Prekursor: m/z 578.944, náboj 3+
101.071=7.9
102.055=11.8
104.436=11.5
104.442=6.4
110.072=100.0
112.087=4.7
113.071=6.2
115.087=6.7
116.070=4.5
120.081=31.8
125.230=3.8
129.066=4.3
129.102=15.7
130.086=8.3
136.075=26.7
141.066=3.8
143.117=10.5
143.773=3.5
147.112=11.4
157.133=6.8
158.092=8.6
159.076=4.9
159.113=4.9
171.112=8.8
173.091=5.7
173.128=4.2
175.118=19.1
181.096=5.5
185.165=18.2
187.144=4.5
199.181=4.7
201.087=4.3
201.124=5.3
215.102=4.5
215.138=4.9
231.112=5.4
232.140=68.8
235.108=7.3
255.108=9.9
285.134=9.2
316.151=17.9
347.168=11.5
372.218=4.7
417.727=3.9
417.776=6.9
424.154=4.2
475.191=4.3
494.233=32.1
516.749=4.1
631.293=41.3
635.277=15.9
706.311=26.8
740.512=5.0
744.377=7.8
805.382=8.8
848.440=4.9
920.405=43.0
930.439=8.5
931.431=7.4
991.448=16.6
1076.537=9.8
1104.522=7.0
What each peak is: immonium E 102.06, immonium H 110.07, immonium R-NH3 112.09, immonium F 120.08, immonium Y 136.08, internal AV-CO 143.12, y1-NH3 158.09, internal AV 171.11, internal EA-CO 173.09, y1 175.12, internal EA 201.09, internal VD 215.10, y2 232.14, internal AY 235.11, b2-NH3 255.11, internal HF 285.13, y5 2+ 316.15, y3 347.17, y4 494.23, y5 631.29, b5 635.28, b6 706.31, y6 744.38, b7 805.38, b8 920.41, y8 930.44, b9 991.45, a10 1076.54, b10 1104.52
Proposed peptides:
* DRAYEAVDAIHFDGR | 0.99
Molecular formula: C75H111N23O25
Theoretical neutral mass: 1733.8121 Da
Explained intensity: 73%
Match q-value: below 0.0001
Observed mass: 1733.810 Da
Order taken from the database: D1-E5

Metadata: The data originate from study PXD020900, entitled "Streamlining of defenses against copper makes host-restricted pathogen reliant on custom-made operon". This one is from Bordetella bronchiseptica. Conditions of this sample: material: cells; medium: Stainer-Scholte medium. Digestion: trypsin. Instrument used: Q Exactive.